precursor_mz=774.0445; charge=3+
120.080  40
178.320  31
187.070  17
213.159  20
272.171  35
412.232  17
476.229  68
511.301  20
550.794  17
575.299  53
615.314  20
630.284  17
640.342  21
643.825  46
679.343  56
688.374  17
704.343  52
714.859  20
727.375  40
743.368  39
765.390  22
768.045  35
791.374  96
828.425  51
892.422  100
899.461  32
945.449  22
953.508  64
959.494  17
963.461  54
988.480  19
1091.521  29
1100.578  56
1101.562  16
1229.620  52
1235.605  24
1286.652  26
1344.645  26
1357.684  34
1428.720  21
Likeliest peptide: GEATDRLPLFEGAATSEVGM(ox)PR, 0.99
Modified residues: oxidation on M20
Calculated mass: 2319.1165 Da
Matched intensity: 88%
Bonds covered: 14 of 21
Residues the ladder does not order: G1-E2, A3-R6, P8-L9, G19-M20, P21-R22
Peak labels:
120.080  40 [Imm-F]
178.320  31 [n/a]
187.070  17 [b2]
213.159  20 [n/a]
272.171  35 [y2]
412.232  17 [y4-64]
476.229  68 [y4]
511.301  20 [y5-64]
550.794  17 [b10^2]
575.299  53 [y5]
615.314  20 [b11^2]
630.284  17 [b6]
640.342  21 [y6-64]
643.825  46 [b12^2]
679.343  56 [b13^2]
688.374  17 [n/a]
704.343  52 [y6]
714.859  20 [b14^2]
727.375  40 [y7-64]
743.368  39 [b7]
765.390  22 [b15^2]
768.045  35 [prec-18^3]
791.374  96 [y7]
828.425  51 [y8-64]
892.422  100 [y8]
899.461  32 [y9-64]
945.449  22 [y9-18]
953.508  64 [b9]
959.494  17 [n/a]
963.461  54 [y9]
988.480  19 [n/a]
1091.521  29 [y11]
1100.578  56 [b10]
1101.562  16 [n/a]
1229.620  52 [b11]
1235.605  24 [n/a]
1286.652  26 [b12]
1344.645  26 [n/a]
1357.684  34 [b13]
1428.720  21 [b14]

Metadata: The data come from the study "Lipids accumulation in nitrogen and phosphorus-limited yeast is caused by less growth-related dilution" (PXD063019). Organisms in this study: Yarrowia lipolytica and Rhodotorula toruloides. Recorded for this sample: strain: IFO0880; material: cells; method: label-free data-dependent acquisition, Orbitrap Fusion Lumos. The proteins had been digested by trypsin. The data were collected using HCD fragmentation.